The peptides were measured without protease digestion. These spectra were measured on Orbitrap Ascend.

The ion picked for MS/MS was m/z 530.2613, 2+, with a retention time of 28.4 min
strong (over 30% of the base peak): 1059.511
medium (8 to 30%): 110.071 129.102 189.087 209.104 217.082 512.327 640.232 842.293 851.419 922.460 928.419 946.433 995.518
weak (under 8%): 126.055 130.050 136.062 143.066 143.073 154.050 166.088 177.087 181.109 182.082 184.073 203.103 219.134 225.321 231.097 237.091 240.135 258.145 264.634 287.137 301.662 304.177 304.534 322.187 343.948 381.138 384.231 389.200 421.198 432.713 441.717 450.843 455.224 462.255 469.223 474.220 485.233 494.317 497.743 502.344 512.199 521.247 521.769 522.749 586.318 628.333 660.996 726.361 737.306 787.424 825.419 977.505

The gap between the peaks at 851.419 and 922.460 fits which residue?
With a residue mass of 71.037, alanine (A) matches the gap of 71.041.

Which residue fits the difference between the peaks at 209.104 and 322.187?
With a residue mass of 113.084, leucine or isoleucine (L/I) matches the gap of 113.083.

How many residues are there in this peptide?
Number of residues: 9.

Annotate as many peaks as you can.
110.071 (Imm-H), 181.109 (a2), 209.104 (b2), 219.134 (y2), 304.177 (b3-H2O), 322.187 (b3), 421.198 (b7 2+), 462.255 (y4), 469.223 (b4), 726.361 (b6), 787.424 (y7-CH4SO), 851.419 (y7), 922.460 (y8), 928.419 (b8), 1059.511 (p)

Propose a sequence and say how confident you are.
HALM[+15.9949]EKDSL (99%)

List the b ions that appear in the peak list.
b2, b3, b4, b6, b7 and b8.

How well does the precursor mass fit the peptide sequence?
By calculation the m/z is 530.2606, which means an error of +1.3 ppm.

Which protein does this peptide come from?
Regulator of G-protein signaling 5 (RGS5, O15539), residues 159 to 167.